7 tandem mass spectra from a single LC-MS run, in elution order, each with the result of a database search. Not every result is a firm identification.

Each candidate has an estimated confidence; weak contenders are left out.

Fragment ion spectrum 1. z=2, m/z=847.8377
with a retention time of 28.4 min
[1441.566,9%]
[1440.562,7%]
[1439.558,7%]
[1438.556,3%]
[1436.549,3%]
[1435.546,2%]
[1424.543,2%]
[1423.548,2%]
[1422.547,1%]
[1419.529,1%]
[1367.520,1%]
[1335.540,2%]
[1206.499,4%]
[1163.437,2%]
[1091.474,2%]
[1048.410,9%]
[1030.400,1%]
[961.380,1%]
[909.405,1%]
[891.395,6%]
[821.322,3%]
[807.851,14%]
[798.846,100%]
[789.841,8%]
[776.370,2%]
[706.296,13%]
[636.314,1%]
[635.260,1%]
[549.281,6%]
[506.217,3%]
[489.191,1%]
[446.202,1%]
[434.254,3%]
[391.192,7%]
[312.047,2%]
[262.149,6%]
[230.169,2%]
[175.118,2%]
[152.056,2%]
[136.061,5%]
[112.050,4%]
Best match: [+304.2071]-EDSAS[+79.9663]DAEDESR [0.95]
Mods: a TMTpro tag on the N-terminus and phosphorylation on S5; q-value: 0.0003; Observed mass: 1693.661 Da
Ion assignments:
y1: 175.118
y2: 262.149
y3: 391.192
b1: 434.254
y4-NH3: 489.191
y4: 506.217
b2: 549.281
y5: 635.260
b3: 636.314
y6: 706.296
b5-H3PO4: 776.370
parent-H3PO4++: 798.846
y7: 821.322
b6-H3PO4: 891.395
y9-H3PO4: 961.380
y10-H3PO4: 1048.410
b8-H3PO4: 1091.474
y11-H3PO4: 1163.437
b9-H3PO4: 1206.499
b10-H3PO4: 1335.540

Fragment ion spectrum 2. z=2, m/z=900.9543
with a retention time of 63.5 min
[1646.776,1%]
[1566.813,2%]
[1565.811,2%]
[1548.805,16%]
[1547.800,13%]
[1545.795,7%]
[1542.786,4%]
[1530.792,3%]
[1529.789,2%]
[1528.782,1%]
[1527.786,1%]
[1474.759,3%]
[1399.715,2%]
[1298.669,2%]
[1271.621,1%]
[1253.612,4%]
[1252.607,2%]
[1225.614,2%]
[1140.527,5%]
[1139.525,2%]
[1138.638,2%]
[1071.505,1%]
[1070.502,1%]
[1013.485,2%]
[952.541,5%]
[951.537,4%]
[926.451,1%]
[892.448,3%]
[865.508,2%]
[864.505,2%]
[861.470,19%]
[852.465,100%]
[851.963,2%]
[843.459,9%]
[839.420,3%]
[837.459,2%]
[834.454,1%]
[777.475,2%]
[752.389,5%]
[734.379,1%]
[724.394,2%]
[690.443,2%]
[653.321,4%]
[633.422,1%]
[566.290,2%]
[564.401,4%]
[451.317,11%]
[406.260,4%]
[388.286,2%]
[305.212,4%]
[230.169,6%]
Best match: [+304.2071]-TC[+57.0215]SVSSSGS[+79.9663]IK[+304.2071] [0.99]
Mods: a TMTpro tag on the N-terminus, carbamidomethylation on C2, phosphorylation on S9 and a TMTpro tag on K11; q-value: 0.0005; Observed mass: 1799.894 Da
Ion assignments:
intact tag: 305.212
b1: 406.260
y1: 451.317
y2: 564.401
b2: 566.290
y3-H3PO4: 633.422
b3: 653.321
y4-H3PO4: 690.443
a4: 724.394
b4-H2O: 734.379
b4: 752.389
y5-H3PO4: 777.475
b5: 839.420
parent-H3PO4++: 851.963
y6-H3PO4: 864.505
b6: 926.451
y7-H3PO4: 951.537
b7: 1013.485
b8: 1070.502
b8 iso1: 1071.505
b9-H3PO4: 1139.525
b10-H3PO4: 1252.607

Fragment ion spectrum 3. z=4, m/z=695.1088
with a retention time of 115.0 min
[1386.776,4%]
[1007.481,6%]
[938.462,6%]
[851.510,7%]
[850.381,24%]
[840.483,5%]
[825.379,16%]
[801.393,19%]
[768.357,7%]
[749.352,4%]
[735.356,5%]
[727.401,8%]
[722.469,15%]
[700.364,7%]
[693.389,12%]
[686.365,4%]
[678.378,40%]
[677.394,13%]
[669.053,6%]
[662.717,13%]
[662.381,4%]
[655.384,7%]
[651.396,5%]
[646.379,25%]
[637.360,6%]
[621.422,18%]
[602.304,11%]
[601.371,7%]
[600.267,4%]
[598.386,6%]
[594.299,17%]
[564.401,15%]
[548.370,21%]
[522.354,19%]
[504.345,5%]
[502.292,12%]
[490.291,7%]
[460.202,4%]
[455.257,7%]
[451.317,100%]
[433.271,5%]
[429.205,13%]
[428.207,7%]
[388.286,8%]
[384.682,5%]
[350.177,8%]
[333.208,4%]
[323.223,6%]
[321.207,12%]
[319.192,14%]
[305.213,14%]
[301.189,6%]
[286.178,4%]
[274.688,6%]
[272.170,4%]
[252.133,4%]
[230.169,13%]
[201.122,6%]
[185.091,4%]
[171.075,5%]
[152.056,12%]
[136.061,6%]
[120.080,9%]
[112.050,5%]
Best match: [+304.2071]-QS[+79.9663]PAGISLGSDISGNSAETGLK[+304.2071] [0.90]
Mods: a TMTpro tag on the N-terminus, phosphorylation on S2 and a TMTpro tag on K22; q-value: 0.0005; Observed mass: 2776.406 Da
Ion assignments:
intact tag: 305.213
b1: 433.271
y1: 451.317
b2-H3PO4: 502.292
y2: 564.401
b2: 600.267
y3: 621.422
y4: 722.469
b5-H3PO4: 727.401
b4: 768.357
b5: 825.379
b6-H3PO4: 840.483
y5: 851.510
b6: 938.462
b7-H2O: 1007.481

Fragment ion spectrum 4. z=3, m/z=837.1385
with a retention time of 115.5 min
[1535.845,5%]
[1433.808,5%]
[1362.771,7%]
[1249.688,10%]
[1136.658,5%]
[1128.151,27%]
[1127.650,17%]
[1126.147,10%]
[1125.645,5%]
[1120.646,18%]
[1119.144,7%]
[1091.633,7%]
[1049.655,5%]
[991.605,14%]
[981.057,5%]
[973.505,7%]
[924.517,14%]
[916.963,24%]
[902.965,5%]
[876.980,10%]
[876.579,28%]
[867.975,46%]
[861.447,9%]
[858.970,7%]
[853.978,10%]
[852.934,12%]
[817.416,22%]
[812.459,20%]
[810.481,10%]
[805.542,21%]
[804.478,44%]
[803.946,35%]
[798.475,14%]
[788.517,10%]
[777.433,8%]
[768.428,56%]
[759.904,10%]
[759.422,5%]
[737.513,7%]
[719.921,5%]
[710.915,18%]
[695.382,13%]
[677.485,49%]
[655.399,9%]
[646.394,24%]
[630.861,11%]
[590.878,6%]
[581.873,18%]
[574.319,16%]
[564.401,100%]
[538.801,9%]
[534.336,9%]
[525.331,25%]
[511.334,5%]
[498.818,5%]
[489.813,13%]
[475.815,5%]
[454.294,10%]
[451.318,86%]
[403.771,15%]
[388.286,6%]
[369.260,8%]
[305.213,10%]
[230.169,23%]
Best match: [+304.2071]-K[+304.2071]S[+79.9663]TAALEEDAQILK[+304.2071] [0.95]
Mods: a TMTpro tag on the N-terminus, a TMTpro tag on K1, phosphorylation on S2 and a TMTpro tag on K14; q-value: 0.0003; Observed mass: 2508.394 Da
Ion assignments:
intact tag: 305.213
b1++: 369.260
b2-H3PO4++: 403.771
y1: 451.318
b3-H3PO4++: 454.294
b4-H3PO4++: 489.813
b5-H3PO4++: 525.331
b4++: 538.801
y2: 564.401
b5++: 574.319
b6-H3PO4++: 581.873
b6++: 630.861
b7-H3PO4++: 646.394
y3: 677.485
b7++: 695.382
b8-H3PO4++: 710.915
b1: 737.513
b8++: 759.904
b9-H3PO4++: 768.428
y4-NH3: 788.517
b10-H3PO4++: 803.946
parent-H3PO4+++: 804.478
y4: 805.542
b9++: 817.416
b10++: 852.934
b11-H3PO4++: 867.975
y5: 876.579
b11++: 916.963
b12-H3PO4++: 924.517
b12++: 973.505
b13-H3PO4++: 981.057
y6: 991.605
b5-H3PO4: 1049.655
y7: 1120.646
y8: 1249.688
y9: 1362.771
y10: 1433.808
b9-H3PO4: 1535.845

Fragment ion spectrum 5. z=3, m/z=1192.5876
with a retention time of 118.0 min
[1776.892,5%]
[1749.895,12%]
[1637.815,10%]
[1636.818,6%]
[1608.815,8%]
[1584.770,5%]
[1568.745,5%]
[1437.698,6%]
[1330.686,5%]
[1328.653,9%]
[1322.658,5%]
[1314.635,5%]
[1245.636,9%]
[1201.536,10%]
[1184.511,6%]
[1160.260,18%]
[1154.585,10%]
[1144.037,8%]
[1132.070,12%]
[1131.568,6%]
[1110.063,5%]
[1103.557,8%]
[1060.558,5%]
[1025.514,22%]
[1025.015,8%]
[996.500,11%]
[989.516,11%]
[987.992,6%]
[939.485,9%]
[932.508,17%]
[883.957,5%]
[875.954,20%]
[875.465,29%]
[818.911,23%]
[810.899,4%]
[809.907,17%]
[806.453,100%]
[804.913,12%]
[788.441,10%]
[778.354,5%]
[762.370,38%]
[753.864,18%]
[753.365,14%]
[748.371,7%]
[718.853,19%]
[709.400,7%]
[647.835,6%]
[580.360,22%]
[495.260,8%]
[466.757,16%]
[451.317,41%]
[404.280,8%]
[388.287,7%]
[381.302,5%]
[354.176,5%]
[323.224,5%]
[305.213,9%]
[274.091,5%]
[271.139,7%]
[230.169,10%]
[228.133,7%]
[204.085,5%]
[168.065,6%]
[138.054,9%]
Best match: [+304.2071]-VRQEDENFNSLLQNGVNLNNS[+79.9663]PEEK[+304.2071] [0.98]
Mods: a TMTpro tag on the N-terminus, phosphorylation on S21 and a TMTpro tag on K25; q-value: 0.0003; Observed mass: 3574.741 Da
Ion assignments:
internal NL: 228.133
internal NGV: 271.139
intact tag: 305.213
b1: 404.280
y1: 451.317
b5++: 466.757
y6-H3PO4++: 495.260
y2: 580.360
y3: 709.400
b9++: 718.853
b10-H2O++: 753.365
b10-NH3++: 753.864
b10++: 762.370
y4-H2O: 788.441
y4: 806.453
b11-H2O++: 809.907
b11++: 818.911
b5: 932.508
b13++: 939.485
b14-NH3++: 987.992
y6-H3PO4: 989.516
b14++: 996.500
b15++: 1025.015
y7-H3PO4: 1103.557
b17++: 1131.568
b17++ iso1: 1132.070
y7-NH3: 1184.511
y7: 1201.536
b8: 1322.658
y9-H3PO4: 1330.686
a11: 1608.815
b11: 1636.818
b11 iso1: 1637.815
b12: 1749.895

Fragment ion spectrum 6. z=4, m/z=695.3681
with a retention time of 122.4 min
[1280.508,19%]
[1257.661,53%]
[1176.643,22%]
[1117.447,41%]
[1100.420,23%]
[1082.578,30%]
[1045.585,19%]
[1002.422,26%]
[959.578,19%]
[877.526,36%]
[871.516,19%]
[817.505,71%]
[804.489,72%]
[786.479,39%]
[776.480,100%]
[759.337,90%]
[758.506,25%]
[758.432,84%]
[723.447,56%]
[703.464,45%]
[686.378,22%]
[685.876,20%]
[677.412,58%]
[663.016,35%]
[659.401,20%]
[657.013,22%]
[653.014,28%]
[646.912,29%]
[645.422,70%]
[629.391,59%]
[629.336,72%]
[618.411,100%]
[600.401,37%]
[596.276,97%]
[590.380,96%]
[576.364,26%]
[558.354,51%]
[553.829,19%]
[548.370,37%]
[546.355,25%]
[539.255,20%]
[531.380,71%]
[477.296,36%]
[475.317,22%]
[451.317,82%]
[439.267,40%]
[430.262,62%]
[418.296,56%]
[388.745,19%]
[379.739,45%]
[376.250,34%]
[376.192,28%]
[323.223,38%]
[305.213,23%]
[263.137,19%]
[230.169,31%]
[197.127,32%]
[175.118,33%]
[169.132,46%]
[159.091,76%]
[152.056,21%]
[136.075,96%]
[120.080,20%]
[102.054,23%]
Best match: no peptide assigned
Observed mass: 2777.443 Da

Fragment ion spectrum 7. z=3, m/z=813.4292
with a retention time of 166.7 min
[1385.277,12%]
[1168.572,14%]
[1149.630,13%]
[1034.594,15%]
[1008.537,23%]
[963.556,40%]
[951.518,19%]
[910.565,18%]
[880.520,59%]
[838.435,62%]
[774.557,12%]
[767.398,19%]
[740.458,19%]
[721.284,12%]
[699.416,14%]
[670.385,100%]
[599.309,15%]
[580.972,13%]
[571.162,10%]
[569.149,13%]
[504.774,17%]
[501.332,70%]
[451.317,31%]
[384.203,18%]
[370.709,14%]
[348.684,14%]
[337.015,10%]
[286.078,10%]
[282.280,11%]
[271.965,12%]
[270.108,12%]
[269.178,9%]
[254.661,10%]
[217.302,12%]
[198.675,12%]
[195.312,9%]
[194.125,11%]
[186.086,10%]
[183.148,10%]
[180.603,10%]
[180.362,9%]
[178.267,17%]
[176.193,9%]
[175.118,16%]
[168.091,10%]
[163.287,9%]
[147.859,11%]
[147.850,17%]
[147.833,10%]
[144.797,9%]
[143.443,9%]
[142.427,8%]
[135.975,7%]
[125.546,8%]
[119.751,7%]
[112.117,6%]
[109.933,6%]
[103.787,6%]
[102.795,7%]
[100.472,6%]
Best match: [+304.2071]-LT[+79.9663]PAAIGIANAT[+79.9663]PIPGDLLR [0.98]
Mods: a TMTpro tag on the N-terminus, phosphorylation on T2 and phosphorylation on T12; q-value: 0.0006; Observed mass: 2437.266 Da
Ion assignments:
y1: 175.118
internal AN: 186.086
internal PGD: 270.108
b2-H3PO4: 501.332
b2: 599.309
y6: 670.385
b5-H3PO4: 740.458
b4: 767.398
b5: 838.435
y8: 880.520
b7-H3PO4: 910.565
b6: 951.518
y9-H3PO4: 963.556
b7: 1008.537
y10-H3PO4: 1034.594

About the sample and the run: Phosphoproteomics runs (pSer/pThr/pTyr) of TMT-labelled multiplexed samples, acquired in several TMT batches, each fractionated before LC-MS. The sample: fraction: 1. Proteolytic enzyme: trypsin. Which fragmentation method? HCD.